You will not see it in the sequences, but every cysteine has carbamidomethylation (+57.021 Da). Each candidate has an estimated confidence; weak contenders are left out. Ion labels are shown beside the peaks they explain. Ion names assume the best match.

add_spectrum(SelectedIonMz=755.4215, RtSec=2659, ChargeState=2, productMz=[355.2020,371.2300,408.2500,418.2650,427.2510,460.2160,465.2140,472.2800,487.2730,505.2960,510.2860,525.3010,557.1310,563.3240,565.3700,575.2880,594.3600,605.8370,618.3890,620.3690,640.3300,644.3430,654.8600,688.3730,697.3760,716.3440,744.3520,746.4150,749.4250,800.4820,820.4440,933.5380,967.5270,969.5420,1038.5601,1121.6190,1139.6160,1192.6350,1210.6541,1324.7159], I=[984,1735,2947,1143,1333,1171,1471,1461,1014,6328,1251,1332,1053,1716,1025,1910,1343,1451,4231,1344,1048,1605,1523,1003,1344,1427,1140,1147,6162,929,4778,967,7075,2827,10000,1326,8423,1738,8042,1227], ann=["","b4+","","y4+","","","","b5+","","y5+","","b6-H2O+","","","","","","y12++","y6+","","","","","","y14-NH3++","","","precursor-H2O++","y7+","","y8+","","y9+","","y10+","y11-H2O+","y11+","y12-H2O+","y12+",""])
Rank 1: VSIATAFAMLSLGTK [99%]
PTMs: none
Chemical formula: C68H116N16O20S
Precursor mass error: +0.8 ppm
Matched intensity: 68%
Backbone bonds with an ion: 9 of 14
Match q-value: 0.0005
Protein: Alpha-1-antitrypsin (SERPINA1, P01009)
Position in protein: 79-93
Species: Homo sapiens

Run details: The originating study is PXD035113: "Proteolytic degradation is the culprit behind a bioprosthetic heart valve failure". The specimen is from Homo sapiens. The protease here was trypsin. Instrument of acquisition: maXis.